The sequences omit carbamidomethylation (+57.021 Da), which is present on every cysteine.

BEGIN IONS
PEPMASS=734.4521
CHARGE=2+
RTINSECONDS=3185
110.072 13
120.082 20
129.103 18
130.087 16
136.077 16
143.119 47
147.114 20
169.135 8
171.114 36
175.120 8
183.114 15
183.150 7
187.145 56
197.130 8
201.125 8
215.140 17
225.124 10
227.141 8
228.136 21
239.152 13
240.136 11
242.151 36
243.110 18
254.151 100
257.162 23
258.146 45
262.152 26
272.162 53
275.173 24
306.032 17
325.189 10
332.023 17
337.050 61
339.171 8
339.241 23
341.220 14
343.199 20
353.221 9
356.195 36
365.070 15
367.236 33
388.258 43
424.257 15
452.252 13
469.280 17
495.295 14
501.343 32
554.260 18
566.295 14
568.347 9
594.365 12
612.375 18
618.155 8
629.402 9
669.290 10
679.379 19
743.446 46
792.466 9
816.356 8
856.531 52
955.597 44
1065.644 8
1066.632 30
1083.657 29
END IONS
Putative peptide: AVTIQVLNQLIQK 99%
PTMs: none | Elemental formula: C66H118N18O19 | Precursor mass error: +5.2 ppm | Bond coverage: 11 of 12 | Protein match: Vacuolar protein sorting-associated protein 35 (VPS35, Q96QK1) | Organism: Homo sapiens | Residues whose order the peaks leave open: A1-V2
Fragment assignments:
y1 147.11
y2 275.17
y3 388.26
y4 501.34
y5 629.40
y6 743.45
y7 856.53
y8 955.60
y9 1083.66
b2 171.11
b3 272.16
b6 612.38
y1-H2O 129.10
y1-NH3 130.09
y2-H2O 257.16
y2-NH3 258.15
y9-NH3 1066.63
b3-H2O 254.15
b4-H2O 367.24
b5-H2O 495.30
b6-H2O 594.37
a2 143.12
internal-VT-H2O 183.11
internal-TI-CO 187.15
internal-TI-H2O 197.13
internal-VT 201.13
internal-TI 215.14
internal-QV 228.14
internal-IQ 242.15
internal-NQ 243.11
internal-TIQ-H2O 325.19
internal-IQV 341.22
internal-TIQ 343.20
internal-LNQ 356.20
internal-LNQL 469.28

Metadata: This one is from Homo sapiens. Fragmentation: HCD.